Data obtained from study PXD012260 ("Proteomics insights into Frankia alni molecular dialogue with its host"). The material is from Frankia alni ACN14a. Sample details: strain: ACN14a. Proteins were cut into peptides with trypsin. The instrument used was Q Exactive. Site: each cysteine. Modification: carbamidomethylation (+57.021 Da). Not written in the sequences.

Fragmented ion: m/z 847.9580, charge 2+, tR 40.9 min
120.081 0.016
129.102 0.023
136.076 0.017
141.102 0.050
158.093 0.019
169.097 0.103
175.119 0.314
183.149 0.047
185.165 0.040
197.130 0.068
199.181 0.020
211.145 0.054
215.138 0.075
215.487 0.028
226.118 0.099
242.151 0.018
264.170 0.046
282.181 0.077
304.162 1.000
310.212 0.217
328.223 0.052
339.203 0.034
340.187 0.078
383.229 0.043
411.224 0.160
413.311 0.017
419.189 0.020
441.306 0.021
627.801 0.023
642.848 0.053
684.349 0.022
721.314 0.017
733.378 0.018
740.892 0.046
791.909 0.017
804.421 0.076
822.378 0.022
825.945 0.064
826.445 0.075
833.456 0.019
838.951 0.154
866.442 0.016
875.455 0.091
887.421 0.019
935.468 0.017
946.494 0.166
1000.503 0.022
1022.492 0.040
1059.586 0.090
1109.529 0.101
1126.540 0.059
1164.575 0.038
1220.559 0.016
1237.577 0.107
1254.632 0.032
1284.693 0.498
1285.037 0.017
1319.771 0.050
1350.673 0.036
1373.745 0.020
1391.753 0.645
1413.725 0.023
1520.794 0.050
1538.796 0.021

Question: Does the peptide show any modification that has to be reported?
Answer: The answer is no.

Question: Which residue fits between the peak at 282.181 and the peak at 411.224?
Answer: The two peaks differ by 129.043; this matches glutamate (E), residue mass 129.043.

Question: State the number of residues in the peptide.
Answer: 16 residues long.

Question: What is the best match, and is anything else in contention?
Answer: APLEPQIAAAQTTVER
Confidence: 99%

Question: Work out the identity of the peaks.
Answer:
141.102: a2
158.093: y1-NH3
169.097: b2
175.119: y1
183.149: internal PL-CO
211.145: internal PL
226.118: internal PQ
242.151: internal QI
264.170: b3-H2O
282.181: b3
304.162: y2
339.203: internal PQI
340.187: internal PLE
383.229: a4
411.224: b4
642.848: y12²⁺
733.378: y6
804.421: y7
838.951: parent-H2O²⁺
875.455: y8
946.494: y9
1059.586: y10
1284.693: y12
1373.745: b14-H2O
1391.753: b14
1413.725: y13
1520.794: b15

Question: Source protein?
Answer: AAA+ ATPase domain-containing protein (FRAAL0246, Q0RU21), residues 476 to 491.

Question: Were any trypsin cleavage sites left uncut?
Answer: None.

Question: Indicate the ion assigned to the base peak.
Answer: The peak at m/z 304.162 is y2: the last 2 residues (ER), charge 1+.

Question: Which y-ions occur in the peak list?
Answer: y1, y2, y6, y7, y8, y9, y10, y12 and y13.